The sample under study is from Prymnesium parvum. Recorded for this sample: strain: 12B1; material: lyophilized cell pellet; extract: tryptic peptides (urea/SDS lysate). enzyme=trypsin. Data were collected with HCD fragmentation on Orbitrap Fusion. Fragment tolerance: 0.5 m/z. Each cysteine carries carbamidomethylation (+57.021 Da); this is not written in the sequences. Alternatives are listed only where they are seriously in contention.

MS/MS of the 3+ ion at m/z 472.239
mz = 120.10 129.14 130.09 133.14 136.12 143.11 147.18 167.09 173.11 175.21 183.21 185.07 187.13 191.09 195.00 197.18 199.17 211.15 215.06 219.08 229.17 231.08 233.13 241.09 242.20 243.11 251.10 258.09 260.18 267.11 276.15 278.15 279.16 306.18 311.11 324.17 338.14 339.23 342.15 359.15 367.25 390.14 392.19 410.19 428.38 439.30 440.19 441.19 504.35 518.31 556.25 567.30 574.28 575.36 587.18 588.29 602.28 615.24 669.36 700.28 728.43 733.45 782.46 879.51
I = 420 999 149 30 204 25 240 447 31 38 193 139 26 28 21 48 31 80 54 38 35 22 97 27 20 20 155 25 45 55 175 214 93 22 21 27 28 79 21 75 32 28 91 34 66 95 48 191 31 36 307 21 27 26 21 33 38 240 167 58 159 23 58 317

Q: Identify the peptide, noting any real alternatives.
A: EMFKPLLDYMK (99%)

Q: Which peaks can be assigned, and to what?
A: 147.18 y1 | 278.15 y2 | 441.19 y3 | 556.25 y4 | 669.36 y5 | 782.46 y6 | 392.19 y6^2 | 879.51 y7 | 504.35 y8^2 | 129.14 y1-H2O | 260.18 y2-H2O | 390.14 b3-H2O | 518.31 b4-H2O | 615.24 b5-H2O | 728.43 b6-H2O | 233.13 a2 | 120.10 imm(F) | 136.12 imm(Y)

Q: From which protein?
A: Histidine kinase/HSP90-like ATPase domain-containing protein (AB1Y20_016656, A0AB34ICA3), residues 621 to 631.

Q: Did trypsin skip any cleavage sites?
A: The peptide contains none.

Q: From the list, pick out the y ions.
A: y1, y2, y3, y4, y5, y6, y7 and y8.

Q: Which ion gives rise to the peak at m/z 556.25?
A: The ion y4 accounts for m/z 556.25: the last 4 residues (DYMK), charge 1+.